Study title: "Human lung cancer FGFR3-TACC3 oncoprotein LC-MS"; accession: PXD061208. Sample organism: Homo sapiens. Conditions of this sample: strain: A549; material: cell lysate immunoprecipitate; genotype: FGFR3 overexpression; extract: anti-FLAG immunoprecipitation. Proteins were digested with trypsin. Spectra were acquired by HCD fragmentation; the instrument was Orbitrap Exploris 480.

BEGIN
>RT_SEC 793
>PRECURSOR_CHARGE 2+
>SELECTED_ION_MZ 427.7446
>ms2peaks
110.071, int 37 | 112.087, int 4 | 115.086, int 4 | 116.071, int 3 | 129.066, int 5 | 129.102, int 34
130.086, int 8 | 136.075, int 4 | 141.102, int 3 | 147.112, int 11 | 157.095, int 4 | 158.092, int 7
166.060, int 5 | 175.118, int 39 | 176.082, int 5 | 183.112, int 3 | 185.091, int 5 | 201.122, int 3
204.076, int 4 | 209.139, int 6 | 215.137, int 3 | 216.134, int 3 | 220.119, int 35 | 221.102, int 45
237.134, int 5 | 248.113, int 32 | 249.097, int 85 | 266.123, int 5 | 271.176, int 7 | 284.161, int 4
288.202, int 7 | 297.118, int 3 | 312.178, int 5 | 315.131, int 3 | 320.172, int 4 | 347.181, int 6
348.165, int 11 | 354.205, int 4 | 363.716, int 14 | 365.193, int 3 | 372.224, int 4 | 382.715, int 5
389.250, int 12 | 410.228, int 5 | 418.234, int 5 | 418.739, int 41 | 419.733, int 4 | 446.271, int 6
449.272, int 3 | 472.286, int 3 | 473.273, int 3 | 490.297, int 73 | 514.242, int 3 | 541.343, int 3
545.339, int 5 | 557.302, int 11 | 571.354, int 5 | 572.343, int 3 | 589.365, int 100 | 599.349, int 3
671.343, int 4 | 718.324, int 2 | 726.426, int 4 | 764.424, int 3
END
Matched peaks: 175.118 y1 +R; 288.202 y2 +L; 389.250 y3 +T; 490.297 y4 +T; 589.365 y5 +V; 726.426 y6 +H; 363.716 y6++; 266.123 b2 +QH; 365.193 b3 +V; 158.092 y1-NH3; 271.176 y2-NH3; 372.224 y3-NH3; 472.286 y4-H2O; 473.273 y4-NH3; 571.354 y5-H2O; 572.343 y5-NH3; 248.113 b2-H2O; 249.097 b2-NH3; 347.181 b3-H2O; 348.165 b3-NH3; 418.739 p-H2O++; 183.112 internal-VT-H2O; 201.122 internal-VT; 209.139 internal-HV-CO; 215.137 internal-TL; 237.134 internal-HV; 110.071 Imm-H; 112.087 Imm-R-NH3
Shortlist:
1. QHVTTLR | 99%
Modifications: none | Molecular formula: C36H63N13O11 | Theoretical neutral mass: 853.4770 Da | Mass error: -2.8 ppm | Cleavages seen: 6 of 6 | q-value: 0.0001 | Order not shown by the fragments: none